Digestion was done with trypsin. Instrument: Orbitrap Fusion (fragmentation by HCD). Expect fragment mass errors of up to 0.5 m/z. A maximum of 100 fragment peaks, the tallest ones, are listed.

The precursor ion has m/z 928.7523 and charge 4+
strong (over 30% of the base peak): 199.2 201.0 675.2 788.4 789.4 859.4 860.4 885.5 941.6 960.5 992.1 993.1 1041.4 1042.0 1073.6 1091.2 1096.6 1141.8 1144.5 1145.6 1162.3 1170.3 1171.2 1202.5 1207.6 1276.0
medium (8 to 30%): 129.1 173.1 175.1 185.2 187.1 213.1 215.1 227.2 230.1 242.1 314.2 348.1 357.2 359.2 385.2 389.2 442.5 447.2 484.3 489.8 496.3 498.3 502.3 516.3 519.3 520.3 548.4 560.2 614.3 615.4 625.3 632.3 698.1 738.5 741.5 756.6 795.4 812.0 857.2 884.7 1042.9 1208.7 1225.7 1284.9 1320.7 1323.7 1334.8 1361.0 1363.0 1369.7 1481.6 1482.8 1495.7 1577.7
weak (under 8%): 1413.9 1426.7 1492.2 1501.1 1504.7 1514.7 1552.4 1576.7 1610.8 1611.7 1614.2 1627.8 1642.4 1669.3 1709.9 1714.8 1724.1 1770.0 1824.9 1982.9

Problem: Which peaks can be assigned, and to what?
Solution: 359.2 = y3 +LVK | 496.3 = y4 +H | 625.3 = y5 +E | 795.4 = y7 +AV | 1481.6 = y13 | 741.5 = y13(2+) | 1610.8 = y14 +E | 941.6 = y17(2+) +ISA | 1982.9 = y18 +T | 992.1 = y18(2+) | 1041.4 = y19(2+) +V | 1091.2 = y20(2+) +V | 1141.8 = y21(2+) +T | 1170.3 = y22(2+) +G | 1284.9 = y24(2+) +TQ | 1369.7 = y26(2+) +GL | 1426.7 = y27(2+) +L | 201.0 = b2 +SL | 348.1 = b3 +F | 519.3 = b4 +K[+43.0058] | 632.3 = b5 +L | 516.3 = b9(2+) | 129.1 = y1-H2O | 502.3 = b4-NH3 | 614.3 = b5-H2O | 1413.9 = b13-NH3 | 1514.7 = b14-NH3 | 173.1 = a2 | 1144.5 = b22(2+) or b10 | 1482.8 = y13 isotope | 1611.7 = y14 isotope

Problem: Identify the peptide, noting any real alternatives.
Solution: {"SLFK[+43.0058]LQTLGLTQGTVVTISAEGEDEQKAVEHLVK": "90%"}

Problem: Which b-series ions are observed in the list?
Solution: b2, b3, b4, b5 and b9.